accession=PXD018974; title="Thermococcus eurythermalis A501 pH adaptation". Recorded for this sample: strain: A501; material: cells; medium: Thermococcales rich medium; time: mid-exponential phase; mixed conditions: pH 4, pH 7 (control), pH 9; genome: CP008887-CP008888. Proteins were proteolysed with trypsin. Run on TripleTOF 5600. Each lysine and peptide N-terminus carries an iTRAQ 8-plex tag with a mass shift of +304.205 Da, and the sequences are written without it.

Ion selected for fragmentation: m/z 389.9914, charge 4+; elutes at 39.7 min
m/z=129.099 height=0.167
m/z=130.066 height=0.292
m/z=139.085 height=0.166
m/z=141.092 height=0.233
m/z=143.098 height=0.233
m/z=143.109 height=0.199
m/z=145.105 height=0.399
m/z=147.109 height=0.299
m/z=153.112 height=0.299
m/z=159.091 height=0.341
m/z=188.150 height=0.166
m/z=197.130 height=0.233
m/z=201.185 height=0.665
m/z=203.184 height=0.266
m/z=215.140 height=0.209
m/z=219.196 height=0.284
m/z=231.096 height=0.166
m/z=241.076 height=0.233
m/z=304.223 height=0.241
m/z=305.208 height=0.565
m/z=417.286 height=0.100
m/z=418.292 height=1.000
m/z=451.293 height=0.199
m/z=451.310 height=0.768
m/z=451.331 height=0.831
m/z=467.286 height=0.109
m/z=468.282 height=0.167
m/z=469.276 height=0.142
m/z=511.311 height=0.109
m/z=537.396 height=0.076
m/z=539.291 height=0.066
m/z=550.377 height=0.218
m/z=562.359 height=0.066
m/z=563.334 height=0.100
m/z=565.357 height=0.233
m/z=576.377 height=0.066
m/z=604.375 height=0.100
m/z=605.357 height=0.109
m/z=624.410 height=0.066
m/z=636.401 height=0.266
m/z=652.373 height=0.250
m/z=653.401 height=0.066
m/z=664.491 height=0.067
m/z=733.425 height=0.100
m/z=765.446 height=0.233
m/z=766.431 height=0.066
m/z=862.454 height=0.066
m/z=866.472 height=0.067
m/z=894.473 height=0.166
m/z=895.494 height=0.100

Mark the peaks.
451.310: y1 | 550.377: y2 | 418.292: b1 | 565.357: b2 | 636.401: b3 | 765.446: b4 | 894.473: b5 | 866.472: a5 | 305.208: tag ion

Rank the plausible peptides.
IFAEELVK
Certainty: 0.99

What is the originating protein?
Tryptophan synthase beta chain (trpB, A0A097QTN1), residues 45 to 52.

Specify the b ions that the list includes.
b1, b2, b3, b4 and b5.